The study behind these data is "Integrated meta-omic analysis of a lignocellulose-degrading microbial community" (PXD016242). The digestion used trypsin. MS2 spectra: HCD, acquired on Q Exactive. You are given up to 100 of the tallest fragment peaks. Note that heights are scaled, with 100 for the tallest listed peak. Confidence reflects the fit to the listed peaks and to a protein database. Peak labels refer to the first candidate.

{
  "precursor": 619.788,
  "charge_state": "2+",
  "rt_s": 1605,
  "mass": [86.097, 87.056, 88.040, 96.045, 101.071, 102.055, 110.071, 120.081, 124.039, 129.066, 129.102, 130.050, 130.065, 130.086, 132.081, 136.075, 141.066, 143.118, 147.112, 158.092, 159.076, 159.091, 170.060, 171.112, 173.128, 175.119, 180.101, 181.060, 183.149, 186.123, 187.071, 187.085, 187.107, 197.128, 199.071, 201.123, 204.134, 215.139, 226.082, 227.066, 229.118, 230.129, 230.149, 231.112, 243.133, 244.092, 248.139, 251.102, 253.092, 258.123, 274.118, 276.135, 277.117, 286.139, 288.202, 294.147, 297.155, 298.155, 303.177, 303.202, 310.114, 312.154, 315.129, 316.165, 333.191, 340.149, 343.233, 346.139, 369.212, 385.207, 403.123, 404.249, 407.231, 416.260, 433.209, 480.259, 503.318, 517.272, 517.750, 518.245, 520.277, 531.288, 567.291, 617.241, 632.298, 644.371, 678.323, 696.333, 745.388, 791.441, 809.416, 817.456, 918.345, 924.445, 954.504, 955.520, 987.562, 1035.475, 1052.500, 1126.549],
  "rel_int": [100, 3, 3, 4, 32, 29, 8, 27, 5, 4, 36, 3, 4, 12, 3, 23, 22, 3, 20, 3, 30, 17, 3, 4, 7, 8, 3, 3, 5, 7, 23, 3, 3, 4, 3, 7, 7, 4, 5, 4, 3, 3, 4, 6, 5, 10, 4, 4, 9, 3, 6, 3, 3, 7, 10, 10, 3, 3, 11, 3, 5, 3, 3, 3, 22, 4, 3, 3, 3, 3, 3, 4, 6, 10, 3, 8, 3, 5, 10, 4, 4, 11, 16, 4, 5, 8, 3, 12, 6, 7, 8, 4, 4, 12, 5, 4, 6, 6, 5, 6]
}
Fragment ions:
mz,ion
86.097,imm. L/I
88.040,imm. D
101.071,imm. Q
102.055,imm. E
120.081,imm. F
129.102,y1-H2O
130.086,y1-NH3
147.112,y1
159.076,a2
159.091,imm. W
187.071,b2
201.123,int. DL-CO
215.139,int. LE-CO
229.118,int. DL
243.133,int. LE
244.092,int. QD
315.129,b3
316.165,y2-NH3
333.191,y2
480.259,y3
517.750,y8-H2O^2
518.245,y8-NH3^2
567.291,y4
678.323,y5-H2O
696.333,y5
809.416,y6
924.445,y7
1035.475,y8-NH3
1052.500,y8
Likeliest peptide: GEQDLESFWK (near certain, 99%)
PTMs: none
Formula: C56H79N13O19
Monoisotopic mass: 1237.5615 Da
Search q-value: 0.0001
From protein: GTPase Der (engA, B5Y8P8)
Location: 62-71
Order taken from the database: G1-E2
Likely also present: YKDLPTLGYTHFQPAQLVTVGK, 4+, precursor 619.84. Ions: y2 204.134, y3 303.202, y4 404.249, y5 503.318, b4 520.277